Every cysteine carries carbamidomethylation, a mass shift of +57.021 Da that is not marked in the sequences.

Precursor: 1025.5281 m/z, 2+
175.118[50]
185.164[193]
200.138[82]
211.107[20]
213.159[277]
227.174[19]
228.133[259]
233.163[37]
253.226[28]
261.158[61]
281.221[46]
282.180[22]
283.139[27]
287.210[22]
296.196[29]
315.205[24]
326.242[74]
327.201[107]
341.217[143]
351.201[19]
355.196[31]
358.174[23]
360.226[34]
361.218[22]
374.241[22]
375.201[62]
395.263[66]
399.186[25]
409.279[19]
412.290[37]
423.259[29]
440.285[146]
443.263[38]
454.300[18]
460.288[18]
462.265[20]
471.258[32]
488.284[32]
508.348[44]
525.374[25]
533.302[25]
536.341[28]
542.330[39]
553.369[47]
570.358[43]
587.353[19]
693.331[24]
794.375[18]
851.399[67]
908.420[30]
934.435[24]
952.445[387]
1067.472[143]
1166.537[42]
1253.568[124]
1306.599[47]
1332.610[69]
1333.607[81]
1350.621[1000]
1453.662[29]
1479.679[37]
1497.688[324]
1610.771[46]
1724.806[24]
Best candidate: LVLNIFPSVDTGTCATSVR [almost certain]
Share of listed intensity explained: 84%
Bond coverage: 16 of 18
Protein match: Thiol peroxidase (tpx, A5FI25)
Peak labels: y13 (1350.621); y9 (952.445); y14 (1497.688); b2 (213.159); internal LN (228.133); a2 (185.164); b4 (440.285); y10 (1067.472); internal LNI (341.217); y12 (1253.568); internal VLN (327.201); internal LN-CO (200.138); y13-NH3 (1333.607); b3 (326.242); y13-H2O (1332.610); y8 (851.399); internal NIF (375.201); internal IF (261.158); y1 (175.118); b5 (553.369); y15 (1610.771); y11 (1166.537); y14-H2O (1479.679); internal IF-CO (233.163); a4 (412.290); internal LNIF (488.284); b4-NH3 (423.259); b5-NH3 (536.341); y5 (533.302); internal PSVD (399.186); a5 (525.374); y16 (1724.806); y9-H2O (934.435); y6 (693.331); y3 (361.218); y4 (462.265); y7 (794.375)

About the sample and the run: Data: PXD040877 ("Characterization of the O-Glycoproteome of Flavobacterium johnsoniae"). The biological source of the sample is Flavobacterium johnsoniae UW101. Sample details: strain: UW101; material: soluble fraction; extract: SDS-PAGE gel bands, trypsin digest. The proteins had been digested by trypsin. Measurements were performed with Orbitrap Fusion Lumos as the instrument.